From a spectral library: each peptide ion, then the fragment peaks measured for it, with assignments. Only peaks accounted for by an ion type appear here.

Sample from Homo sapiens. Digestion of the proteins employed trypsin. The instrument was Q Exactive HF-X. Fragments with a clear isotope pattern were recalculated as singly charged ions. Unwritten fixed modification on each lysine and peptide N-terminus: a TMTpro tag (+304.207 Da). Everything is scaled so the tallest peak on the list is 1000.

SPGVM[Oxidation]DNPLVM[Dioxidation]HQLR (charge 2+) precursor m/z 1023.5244
110.072 : 36 "immonium H"; 158.093 : 39 "y1-NH3"; 175.119 : 312 "y1"; 305.214 : 170 "intact tag";
364.252 : 245 "a1"; 392.247 : 1000 "b1"; 399.237 : 37 "y3-NH3"; 416.262 : 79 "y3";
536.296 : 39 "y4-NH3"; 546.322 : 80 "b3"; 553.321 : 114 "y4"; 617.396 : 231 "a4";
645.391 : 130 "b4"; 716.352 : 118 "y5"; 815.421 : 59 "y6"; 843.456 : 117 "b6-CH4SO";
907.454 : 41 "b6"; 957.499 : 52 "b7-CH4SO"; 1008.535 : 39 "y8-NH3"; 1021.498 : 40 "b7";
1025.557 : 373 "y8"; 1122.576 : 85 "y9-NH3"; 1139.600 : 816 "y9"; 1337.665 : 192 "y11-CH4SO";
1493.751 : 92 "y13-CH4SO"; 1590.805 : 111 "y14-CH4SO"
P(correct): 0.90

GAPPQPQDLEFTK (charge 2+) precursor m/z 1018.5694
305.214 : 371 "intact tag"; 323.172 : 269 "int(PPQ)"; 341.146 : 138 "int(PQD)"; 362.236 : 443 "b1";
405.279 : 391 "a2"; 433.274 : 1000 "b2"; 451.320 : 524 "y1"; 530.327 : 131 "b3";
552.369 : 259 "y2"; 583.274 : 71 "int(PQDLE)"; 663.310 : 268 "int(PPQPQD)"; 699.438 : 315 "y3";
727.443 : 140 "a5"; 755.438 : 393 "b5"; 828.479 : 144 "y4"; 941.565 : 203 "y5";
1056.590 : 131 "y6"; 1095.574 : 121 "b8"; 1281.704 : 601 "y8"
P(correct): 0.99

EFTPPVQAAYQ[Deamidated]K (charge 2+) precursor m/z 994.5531
294.181 : 66 "int(PPV)"; 305.214 : 140 "intact tag"; 325.187 : 31 "int(PVQ)"; 406.262 : 96 "a1";
422.240 : 180 "int(PPVQ)"; 434.257 : 459 "b1"; 451.320 : 306 "y1"; 467.262 : 20 "int(PVQAA)";
493.277 : 131 "int(PPVQA)"; 553.331 : 113 "a2"; 562.353 : 29 "y2-H2O"; 564.315 : 127 "int(PPVQAA)";
580.363 : 166 "y2"; 581.326 : 419 "b2"; 664.363 : 155 "b3-H2O"; 682.374 : 679 "b3";
743.427 : 254 "y3"; 761.415 : 29 "b4-H2O"; 779.428 : 38 "b4"; 814.464 : 203 "y4";
885.501 : 182 "y5"; 947.552 : 39 "a6"; 975.548 : 91 "b6"; 996.534 : 56 "y6-NH3";
1013.561 : 113 "y6"; 1103.608 : 77 "b7"; 1112.626 : 27 "y7"; 1174.644 : 62 "b8";
1209.682 : 136 "y8"; 1245.682 : 53 "b9"; 1289.711 : 26 "y9-NH3"; 1306.736 : 1000 "y9";
1407.785 : 34 "y10"; 1408.752 : 26 "b10"; 1988.099 : 158 "parent"
P(correct): 0.99

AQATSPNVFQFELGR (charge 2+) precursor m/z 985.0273
120.081 : 109 "immonium F"; 158.093 : 86 "y1-NH3"; 175.119 : 331 "y1"; 232.141 : 93 "y2";
305.214 : 490 "intact tag"; 311.172 : 118 "int(PNV)"; 345.225 : 248 "y3"; 348.257 : 363 "a1";
376.252 : 526 "b1"; 474.267 : 98 "y4"; 504.311 : 374 "b2"; 575.347 : 273 "b3";
621.337 : 123 "y5"; 676.395 : 212 "b4"; 745.415 : 102 "b5-H2O"; 749.397 : 79 "y6";
763.429 : 337 "b5"; 896.464 : 165 "y7"; 974.526 : 105 "b7"; 1073.593 : 225 "b8";
1206.627 : 565 "y10"; 1293.659 : 344 "y11"; 1394.708 : 368 "y12"; 1465.745 : 274 "y13";
1575.787 : 123 "y14-H2O"; 1593.807 : 243 "y14"; 1969.046 : 1000 "parent"
P(correct): 0.99

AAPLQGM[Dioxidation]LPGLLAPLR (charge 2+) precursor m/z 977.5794
158.092 : 60 "y1-NH3"; 175.119 : 385 "y1"; 268.166 : 103 "int(LPG)"; 305.214 : 476 "intact tag";
339.203 : 201 "int(PLQ)"; 348.257 : 274 "a1"; 368.229 : 154 "y3-NH3"; 376.252 : 1000 "b1";
385.256 : 171 "y3"; 439.266 : 55 "y4-NH3"; 447.289 : 784 "b2"; 452.287 : 69 "int(PGLLA)";
456.293 : 144 "y4"; 559.255 : 81 "int(PLQGM[Dioxidation])"; 569.379 : 62 "y5"; 657.427 : 115 "b4";
672.339 : 119 "int(PLQGM[Dioxidation]L)"; 785.486 : 94 "b5"; 836.536 : 474 "y8"; 842.507 : 75 "b6";
1005.538 : 182 "b7"; 1112.654 : 57 "y10"; 1118.623 : 101 "b8"; 1169.673 : 313 "y11";
1280.709 : 98 "y12-NH3"; 1297.732 : 187 "y12"; 1410.814 : 73 "y13"
P(correct): 0.90